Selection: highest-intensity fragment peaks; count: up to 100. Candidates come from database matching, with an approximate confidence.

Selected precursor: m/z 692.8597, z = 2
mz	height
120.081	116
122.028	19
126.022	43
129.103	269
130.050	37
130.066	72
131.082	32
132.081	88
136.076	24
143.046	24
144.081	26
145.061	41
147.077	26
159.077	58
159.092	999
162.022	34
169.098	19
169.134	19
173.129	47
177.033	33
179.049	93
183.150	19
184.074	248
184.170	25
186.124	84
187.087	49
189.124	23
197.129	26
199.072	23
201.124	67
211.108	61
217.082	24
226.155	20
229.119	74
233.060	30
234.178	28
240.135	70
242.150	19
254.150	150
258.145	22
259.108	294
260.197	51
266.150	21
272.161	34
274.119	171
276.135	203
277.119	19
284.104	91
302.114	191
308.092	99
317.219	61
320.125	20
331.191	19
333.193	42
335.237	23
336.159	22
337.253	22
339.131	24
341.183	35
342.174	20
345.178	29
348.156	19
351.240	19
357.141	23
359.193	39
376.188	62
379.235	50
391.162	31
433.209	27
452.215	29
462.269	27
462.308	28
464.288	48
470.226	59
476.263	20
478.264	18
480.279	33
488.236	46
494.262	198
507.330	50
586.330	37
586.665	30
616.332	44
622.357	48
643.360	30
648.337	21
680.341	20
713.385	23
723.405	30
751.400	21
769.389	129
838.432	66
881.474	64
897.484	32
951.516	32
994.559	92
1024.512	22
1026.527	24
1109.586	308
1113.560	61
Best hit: ASLSEKPPAIDWA - 99%
Calculated mass: 1383.7034 Da | Precursor mass error: +1.0 ppm | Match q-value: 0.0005 | Protein: ATP synthase peripheral stalk subunit d, mitochondrial (Atp5pd, Q9DCX2) | Position in protein: 43-55 | Order not shown by the fragments: A1-S2, P8-A9
Peak assignments:
ion	m/z
imm. W	159.09
b(11)	1109.59
y(2)	276.14
int(PPAID)	494.26
b(3)-H2O	254.15
y(7)	769.39
b(10)	994.56
b(9)	881.47
y(10)	1113.56
b(5)-H2O	470.23
b(2)	159.08
int(PPAI)	379.24
b(5)	488.24
b(6)	616.33
b(4)	359.19
b(4)-H2O	341.18
b(3)	272.16
a(2)	131.08
y(8)	897.48
y(3)	391.16
int(SEK)	345.18
y(9)	1026.53
b(7)	713.39
int(PPA)	266.15
b(12)^2	648.34
int(PPAIDW)	680.34

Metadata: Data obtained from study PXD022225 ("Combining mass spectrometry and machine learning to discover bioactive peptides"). The sample derives from Mus musculus. Sample details: material: liver; strain: C57BL/KS; genotype: Lepr db/+; health: lean control; time: age 15 weeks. Sample preparation did not include digestion with a protease. The fragments were produced by HCD.